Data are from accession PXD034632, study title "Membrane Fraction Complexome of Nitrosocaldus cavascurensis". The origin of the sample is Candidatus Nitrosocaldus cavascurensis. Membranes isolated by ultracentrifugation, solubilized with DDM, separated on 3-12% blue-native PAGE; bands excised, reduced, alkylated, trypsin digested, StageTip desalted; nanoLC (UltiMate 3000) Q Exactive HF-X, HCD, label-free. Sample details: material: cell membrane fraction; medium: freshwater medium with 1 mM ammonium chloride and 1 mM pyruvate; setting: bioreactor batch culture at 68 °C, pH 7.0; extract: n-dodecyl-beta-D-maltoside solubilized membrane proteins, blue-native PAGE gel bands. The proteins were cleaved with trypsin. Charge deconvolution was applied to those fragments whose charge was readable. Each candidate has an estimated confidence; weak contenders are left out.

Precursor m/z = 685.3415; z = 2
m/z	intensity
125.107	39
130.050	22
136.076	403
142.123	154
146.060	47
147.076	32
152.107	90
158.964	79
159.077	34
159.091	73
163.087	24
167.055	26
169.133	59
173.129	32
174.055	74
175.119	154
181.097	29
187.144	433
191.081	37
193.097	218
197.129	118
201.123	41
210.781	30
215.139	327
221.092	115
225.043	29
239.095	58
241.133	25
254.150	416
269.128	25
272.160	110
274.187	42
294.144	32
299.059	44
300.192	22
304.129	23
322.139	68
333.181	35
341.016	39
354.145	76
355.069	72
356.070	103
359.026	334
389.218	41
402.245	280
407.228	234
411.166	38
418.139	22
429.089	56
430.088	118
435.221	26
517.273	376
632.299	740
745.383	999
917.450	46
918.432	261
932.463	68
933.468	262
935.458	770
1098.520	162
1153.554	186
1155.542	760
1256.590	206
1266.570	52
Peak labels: Imm-Y 136.076 | internal TG 159.077 | Imm-W 159.091 | y(1) 175.119 | a(2) 187.144 | internal GY-CO 193.097 | b(2)-H2O 197.129 | b(2) 215.139 | internal GY 221.092 | b(3)-H2O 254.150 | b(3) 272.160 | y(2) 274.187 | internal TGY-H2O 304.129 | internal TGY 322.139 | internal YW[Trp->Kynurenin] 354.145 | y(3) 402.245 | a(4) 407.228 | internal GYW[Trp->Kynurenin] 411.166 | b(4) 435.221 | y(4) 517.273 | y(5) 632.299 | y(6) 745.383 | y(7)-H2O 917.450 | y(7)-NH3 918.432 | y(7) 935.458 | y(8) 1098.520 | y(9) 1155.542 | y(10) 1256.590
Ranked matches:
#1 LTGYW[Trp->Kynurenin]LDDQVR 90%
Modifications: oxidation to kynurenine on W5 | Chemical formula: C61H92N16O20 | Residues whose order the peaks leave open: none